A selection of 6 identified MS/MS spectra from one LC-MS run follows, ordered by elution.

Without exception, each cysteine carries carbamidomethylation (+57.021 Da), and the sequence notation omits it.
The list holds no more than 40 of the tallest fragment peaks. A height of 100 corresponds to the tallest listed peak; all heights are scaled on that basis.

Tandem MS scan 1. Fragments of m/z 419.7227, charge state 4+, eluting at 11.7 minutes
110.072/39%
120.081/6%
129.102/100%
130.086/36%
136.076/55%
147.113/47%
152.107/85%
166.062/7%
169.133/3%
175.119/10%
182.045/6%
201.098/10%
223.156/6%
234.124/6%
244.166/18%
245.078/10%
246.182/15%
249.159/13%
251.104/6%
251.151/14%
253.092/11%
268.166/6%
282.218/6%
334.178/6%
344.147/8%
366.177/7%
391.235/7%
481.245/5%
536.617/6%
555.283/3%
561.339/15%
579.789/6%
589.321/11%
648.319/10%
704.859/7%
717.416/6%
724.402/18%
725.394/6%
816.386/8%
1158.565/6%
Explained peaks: y1 +K (147.113) | y2 +V (246.182) | y5 +DEV (589.321) | y6 +K (717.416) | y9 +DYY (1158.565) | y9(2+) (579.789) | y10(2+) +H (648.319) | y11(2+) +L (704.859) | b2 +AK(+68.03) (268.166) | y1-H2O (129.102) | y1-NH3 (130.086) | int DEV (344.147) | int LHD (366.177) | immonium H (110.072) | immonium Y (136.076)
Proposed peptide: AK(+68.03)LHDYYKDEVVK (0.99)

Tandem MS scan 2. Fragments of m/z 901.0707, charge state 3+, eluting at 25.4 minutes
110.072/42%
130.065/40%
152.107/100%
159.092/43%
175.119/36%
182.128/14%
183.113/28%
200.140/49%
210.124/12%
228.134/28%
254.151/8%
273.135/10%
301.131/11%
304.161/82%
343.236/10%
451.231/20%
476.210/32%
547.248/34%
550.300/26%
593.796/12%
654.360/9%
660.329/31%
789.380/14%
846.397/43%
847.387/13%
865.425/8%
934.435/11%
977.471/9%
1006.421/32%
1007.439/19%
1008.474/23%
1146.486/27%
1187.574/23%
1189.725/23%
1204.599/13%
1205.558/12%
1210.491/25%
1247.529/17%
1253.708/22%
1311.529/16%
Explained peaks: y1 +R (175.119) | y2 +E (304.161) | y4 +GD (476.210) | y5 +A (547.248) | y6 +L (660.329) | y7 +E (789.380) | y8 +G (846.397) | y9 +C (1006.421) | y11 +GM(+15.99) (1210.491) | y12 +T (1311.529) | b2 +QV (228.134) | b10 (1008.474) | b11 +K(+68.03) (1204.599) | y11-CH4SO (1146.486) | y12-CH4SO (1247.529) | b2-H2O (210.124) | b9-NH3 (934.435) | b11-NH3 (1187.574) | b11-H2O(2+) (593.796) | a2 (200.140) | int GK(+68.03) (254.151) | immonium H (110.072) | immonium W (159.092)
Proposed peptide: QVIDASHAEGK(+68.03)WTGM(+15.99)CGELAGDER (0.99)

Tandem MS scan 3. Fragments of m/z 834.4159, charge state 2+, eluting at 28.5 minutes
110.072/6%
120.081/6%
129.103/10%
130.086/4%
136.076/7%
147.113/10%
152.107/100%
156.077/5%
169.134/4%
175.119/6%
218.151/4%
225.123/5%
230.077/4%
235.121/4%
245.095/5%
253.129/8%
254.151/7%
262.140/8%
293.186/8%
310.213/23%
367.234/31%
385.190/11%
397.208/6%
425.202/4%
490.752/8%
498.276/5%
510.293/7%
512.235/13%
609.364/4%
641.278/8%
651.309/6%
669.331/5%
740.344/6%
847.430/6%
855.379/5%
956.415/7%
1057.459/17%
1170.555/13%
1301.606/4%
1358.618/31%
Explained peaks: y1 +K (147.113) | y2 +D (262.140) | y3 +Y (425.202) | y4 +S (512.235) | y5 +E (641.278) | y6 +V (740.344) | y7 +D (855.379) | y8 +T (956.415) | y9 +T (1057.459) | y10 +L (1170.555) | y11 +M (1301.606) | y11(2+) (651.309) | y12 +G (1358.618) | b2 +LK(+68.03) (310.213) | b3 +G (367.234) | b4 +M (498.276) | y1-H2O (129.103) | y1-NH3 (130.086) | b2-NH3 (293.186) | int K(+68.03)G (254.151) | int K(+68.03)GM (385.190) | immonium Y (136.076)
Proposed peptide: LK(+68.03)GMLTTDVESYDK (0.99)

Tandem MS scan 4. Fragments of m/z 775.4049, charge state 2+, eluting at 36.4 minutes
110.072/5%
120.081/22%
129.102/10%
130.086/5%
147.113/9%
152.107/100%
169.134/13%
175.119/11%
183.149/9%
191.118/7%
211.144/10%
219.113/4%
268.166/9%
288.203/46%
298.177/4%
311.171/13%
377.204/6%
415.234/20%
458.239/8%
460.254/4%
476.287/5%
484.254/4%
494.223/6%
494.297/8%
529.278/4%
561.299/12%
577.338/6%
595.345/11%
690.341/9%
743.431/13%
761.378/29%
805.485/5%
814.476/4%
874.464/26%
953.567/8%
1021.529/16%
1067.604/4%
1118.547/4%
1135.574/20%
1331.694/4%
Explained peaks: y1 +R (175.119) | y2 +I (288.203) | y4 +GD (460.254) | y5 +T (561.299) | y6 +E (690.341) | y7 +A (761.378) | y8 +L (874.464) | y9 +F (1021.529) | y10 +N (1135.574) | y11 +K(+68.03) (1331.694) | b2 +FA (219.113) | b3 +K(+68.03) (415.234) | b4 +N (529.278) | y10-NH3 (1118.547) | a2 (191.118) | int AK(+68.03) (268.166) | int K(+68.03)N (311.171) | int K(+68.03)NF (458.239) | immonium F (120.081)
Proposed peptide: FAK(+68.03)NFLAETGDIR (0.99)

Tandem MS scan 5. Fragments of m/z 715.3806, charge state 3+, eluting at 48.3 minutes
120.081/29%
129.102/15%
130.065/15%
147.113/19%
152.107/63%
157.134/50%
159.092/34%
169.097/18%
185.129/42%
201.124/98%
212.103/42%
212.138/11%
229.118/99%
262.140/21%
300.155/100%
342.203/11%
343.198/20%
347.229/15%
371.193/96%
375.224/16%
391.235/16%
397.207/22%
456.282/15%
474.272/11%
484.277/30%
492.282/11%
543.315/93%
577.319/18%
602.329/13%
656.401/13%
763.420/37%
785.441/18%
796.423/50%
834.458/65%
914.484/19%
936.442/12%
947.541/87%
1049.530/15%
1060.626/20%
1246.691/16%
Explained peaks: y1 +K (147.113) | y2 +D (262.140) | y3 +L (375.224) | y5 +PA (543.315) | y6 +I (656.401) | y7 +E (785.441) | y8 +E (914.484) | y13(2+) (796.423) | b2 +DL (229.118) | b3 +L (342.203) | y1-H2O (129.102) | a2 (201.124) | int PPK(+68.03) (391.235) | int PALD (397.207) | int PPK(+68.03)T (492.282) | int PNPPK(+68.03) (602.329) | immonium W (159.092)
Proposed peptide: DLLPNPPK(+68.03)TWEEIPALDK (0.99)
Likely interfering peptide: ALDAIIASVTESLK/2 at m/z 715.91, with b2 (185.129) | b3 (300.155) | y3 (347.229) | b4 (371.193) | b5 (484.277) | y5 (577.319) | y7 (763.420) | y8 (834.458) | y9 (947.541) | y10 (1060.626) | y12 (1246.691)

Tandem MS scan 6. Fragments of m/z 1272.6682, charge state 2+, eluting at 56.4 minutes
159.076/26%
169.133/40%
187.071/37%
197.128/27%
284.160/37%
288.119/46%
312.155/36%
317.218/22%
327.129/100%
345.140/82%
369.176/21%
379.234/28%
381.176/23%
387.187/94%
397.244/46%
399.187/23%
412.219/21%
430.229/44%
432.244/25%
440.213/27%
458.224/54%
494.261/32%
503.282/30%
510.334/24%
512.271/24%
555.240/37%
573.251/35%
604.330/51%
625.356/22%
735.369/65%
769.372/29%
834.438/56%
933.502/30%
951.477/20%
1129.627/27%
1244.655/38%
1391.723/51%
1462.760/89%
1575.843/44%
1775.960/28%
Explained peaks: y3 +AVK (317.218) | y4 +D (432.244) | y5 +A (503.282) | y6 +T (604.330) | y7 +M (735.369) | y8 +V (834.438) | y9 +V (933.502) | y10 +K(+68.03) (1129.627) | y11 +D (1244.655) | y12 +F (1391.723) | y13 +A (1462.760) | y14 +I (1575.843) | y16 +SL (1775.960) | b2 +DA (187.071) | b3 +T (288.119) | b4 +G (345.140) | b5 +I (458.224) | b6 +D (573.251) | b8 +PV (769.372) | b4-H2O (327.129) | b5-H2O (440.213) | b6-H2O (555.240) | b10-H2O (951.477) | a2 (159.076) | a5 (430.229) | int PV-CO (169.133) | int PV (197.128) | int PVS (284.160) | int DK(+68.03) (312.155) | int TGID (387.187) | int PVSL (397.244) | int DPVS (399.187)
Proposed peptide: DATGIDPVSLIAFDK(+68.03)VVMTADAVK (0.99)

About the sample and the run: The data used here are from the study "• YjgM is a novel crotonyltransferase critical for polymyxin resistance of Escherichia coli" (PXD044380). Taxon: Escherichia coli. Sample conditions: material: whole-cell protein; genotype: wild type; extract: crotonyl-lysine peptide enrichment. Digestion: trypsin. Acquisition details: instrument Q Exactive, fragmentation HCD.